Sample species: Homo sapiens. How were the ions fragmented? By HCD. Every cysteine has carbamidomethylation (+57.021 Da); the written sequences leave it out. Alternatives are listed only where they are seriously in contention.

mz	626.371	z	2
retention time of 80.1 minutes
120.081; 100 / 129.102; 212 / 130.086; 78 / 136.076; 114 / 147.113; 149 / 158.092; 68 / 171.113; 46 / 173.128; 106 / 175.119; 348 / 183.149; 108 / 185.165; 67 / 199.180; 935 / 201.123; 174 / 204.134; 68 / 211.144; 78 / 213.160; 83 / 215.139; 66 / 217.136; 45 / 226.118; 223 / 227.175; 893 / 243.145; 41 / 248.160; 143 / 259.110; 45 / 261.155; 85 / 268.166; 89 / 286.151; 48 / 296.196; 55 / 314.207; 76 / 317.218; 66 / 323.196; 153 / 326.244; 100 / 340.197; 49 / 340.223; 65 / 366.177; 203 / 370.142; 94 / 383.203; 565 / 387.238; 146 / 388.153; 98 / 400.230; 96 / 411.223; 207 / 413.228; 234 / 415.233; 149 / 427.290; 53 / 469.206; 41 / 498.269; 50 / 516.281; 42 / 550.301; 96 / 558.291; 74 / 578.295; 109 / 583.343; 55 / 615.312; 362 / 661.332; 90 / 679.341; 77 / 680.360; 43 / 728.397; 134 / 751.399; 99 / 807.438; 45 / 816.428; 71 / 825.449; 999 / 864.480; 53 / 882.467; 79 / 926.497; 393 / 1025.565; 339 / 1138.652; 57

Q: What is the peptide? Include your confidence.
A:
  LLVTPLGFYTK, 0.99

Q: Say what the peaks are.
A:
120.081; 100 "Imm-F" / 129.102; 212 "y1-H2O" / 130.086; 78 "y1-NH3" / 136.076; 114 "Imm-Y" / 147.113; 149 "y1" / 158.092; 68 "unknown" / 171.113; 46 "internal LG" / 173.128; 106 "internal VT-CO" / 175.119; 348 "unknown" / 183.149; 108 "internal PL-CO" / 185.165; 67 "internal LV-CO" / 199.180; 935 "a2" / 201.123; 174 "internal VT" / 204.134; 68 "unknown" / 211.144; 78 "internal PL" / 213.160; 83 "internal LV" / 215.139; 66 "unknown" / 217.136; 45 "unknown" / 226.118; 223 "unknown" / 227.175; 893 "b2" / 243.145; 41 "unknown" / 248.160; 143 "y2" / 259.110; 45 "unknown" / 261.155; 85 "unknown" / 268.166; 89 "internal PLG" / 286.151; 48 "unknown" / 296.196; 55 "internal LVT-H2O" / 314.207; 76 "internal LVT" / 317.218; 66 "unknown" / 323.196; 153 "unknown" / 326.244; 100 "b3" / 340.197; 49 "unknown" / 340.223; 65 "unknown" / 366.177; 203 "unknown" / 370.142; 94 "unknown" / 383.203; 565 "unknown" / 387.238; 146 "unknown" / 388.153; 98 "unknown" / 400.230; 96 "unknown" / 411.223; 207 "y3" / 413.228; 234 "y7²⁺" / 415.233; 149 "internal PLGF" / 427.290; 53 "b4" / 469.206; 41 "internal GFYT" / 498.269; 50 "unknown" / 516.281; 42 "unknown" / 550.301; 96 "unknown" / 558.291; 74 "y4" / 578.295; 109 "internal PLGFY" / 583.343; 55 "unknown" / 615.312; 362 "y5" / 661.332; 90 "unknown" / 679.341; 77 "internal PLGFYT" / 680.360; 43 "unknown" / 728.397; 134 "y6" / 751.399; 99 "unknown" / 807.438; 45 "y7-H2O" / 816.428; 71 "unknown" / 825.449; 999 "y7" / 864.480; 53 "unknown" / 882.467; 79 "unknown" / 926.497; 393 "y8" / 1025.565; 339 "y9" / 1138.652; 57 "y10"

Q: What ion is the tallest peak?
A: mz=825.449; ion=y7; description=the last 7 residues (PLGFYTK), charge 1+